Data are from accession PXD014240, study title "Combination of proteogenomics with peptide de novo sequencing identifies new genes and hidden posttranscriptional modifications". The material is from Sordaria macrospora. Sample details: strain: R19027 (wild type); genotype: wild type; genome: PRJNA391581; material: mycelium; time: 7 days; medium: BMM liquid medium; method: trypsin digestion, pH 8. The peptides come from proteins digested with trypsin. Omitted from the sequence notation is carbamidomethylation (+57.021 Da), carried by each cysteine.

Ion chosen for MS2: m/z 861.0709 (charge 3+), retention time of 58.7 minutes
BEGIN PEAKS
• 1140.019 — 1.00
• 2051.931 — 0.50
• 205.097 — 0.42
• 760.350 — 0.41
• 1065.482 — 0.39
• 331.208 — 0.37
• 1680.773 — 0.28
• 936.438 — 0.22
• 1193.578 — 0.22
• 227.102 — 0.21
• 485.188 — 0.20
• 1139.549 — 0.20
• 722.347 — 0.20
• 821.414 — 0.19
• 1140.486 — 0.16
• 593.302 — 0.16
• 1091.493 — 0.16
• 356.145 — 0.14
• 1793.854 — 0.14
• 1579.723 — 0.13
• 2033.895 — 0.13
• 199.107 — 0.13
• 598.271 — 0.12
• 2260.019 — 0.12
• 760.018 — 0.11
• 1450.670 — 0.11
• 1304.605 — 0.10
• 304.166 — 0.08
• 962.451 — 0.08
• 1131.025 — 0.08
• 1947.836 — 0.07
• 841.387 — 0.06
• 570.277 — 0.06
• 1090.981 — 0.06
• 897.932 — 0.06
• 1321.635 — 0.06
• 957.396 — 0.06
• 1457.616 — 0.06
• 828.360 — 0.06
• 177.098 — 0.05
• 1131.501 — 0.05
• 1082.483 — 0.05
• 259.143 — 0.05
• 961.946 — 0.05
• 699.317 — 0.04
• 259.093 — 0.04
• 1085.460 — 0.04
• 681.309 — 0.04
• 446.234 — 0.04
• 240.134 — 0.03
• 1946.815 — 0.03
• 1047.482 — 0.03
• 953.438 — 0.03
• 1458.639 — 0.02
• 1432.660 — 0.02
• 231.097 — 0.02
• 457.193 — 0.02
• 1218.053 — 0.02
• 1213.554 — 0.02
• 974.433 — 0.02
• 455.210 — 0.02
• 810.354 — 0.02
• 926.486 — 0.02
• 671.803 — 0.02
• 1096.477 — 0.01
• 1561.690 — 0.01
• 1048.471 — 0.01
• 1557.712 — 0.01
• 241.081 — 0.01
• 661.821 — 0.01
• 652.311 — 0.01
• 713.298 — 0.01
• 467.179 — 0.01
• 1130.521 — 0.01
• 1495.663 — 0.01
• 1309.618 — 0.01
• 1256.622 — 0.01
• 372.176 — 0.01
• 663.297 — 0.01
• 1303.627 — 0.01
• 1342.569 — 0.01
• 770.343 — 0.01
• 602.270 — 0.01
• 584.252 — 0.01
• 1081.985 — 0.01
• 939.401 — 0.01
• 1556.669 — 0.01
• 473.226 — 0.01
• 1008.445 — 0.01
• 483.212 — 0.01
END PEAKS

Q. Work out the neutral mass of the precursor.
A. Applying (m/z − 1.00728) × 3 yields 2580.191 Da.

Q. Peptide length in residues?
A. 22 residues long.

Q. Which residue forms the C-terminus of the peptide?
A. It is arginine (R).

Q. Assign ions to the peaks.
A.
331.21  y3 +GVR
446.23  y4 +D
593.30  y5 +F
722.35  y6 +E
821.41  y7 +V
936.44  y8 +D
1065.48  y9 +E
1193.58  y10 +K
1321.64  y11 +Q
1450.67  y12 +E
1579.72  y13 +E
1680.77  y14 +T
1793.85  y15 +L
961.95  y16++ +E
2051.93  y17 +E
1090.98  y18++ +E
760.02  y19+++ +P
205.10  b2 +FG
304.17  b3 +V
1047.48  y9-H2O
1303.63  y11-H2O
1304.61  y11-NH3
652.31  y11-H2O++
1432.66  y12-H2O
953.44  y16-NH3++
1081.99  y18-H2O++
1082.48  y18-NH3++
2260.02  y19-H2O
1130.52  y19-H2O++
770.34  b7-H2O
199.11  int PE-CO
227.10  int PE
231.10  int TE
241.08  int EE-H2O
259.09  int EE
356.15  int PEE
372.18  int EEL
455.21  int VPEE
473.23  int EELT
485.19  int PEEE
598.27  int PEEEL
699.32  int PEEELT
962.45  y16++ iso1

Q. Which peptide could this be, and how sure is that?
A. FGVPEEELTEEQKEDVEFDGVR, very strong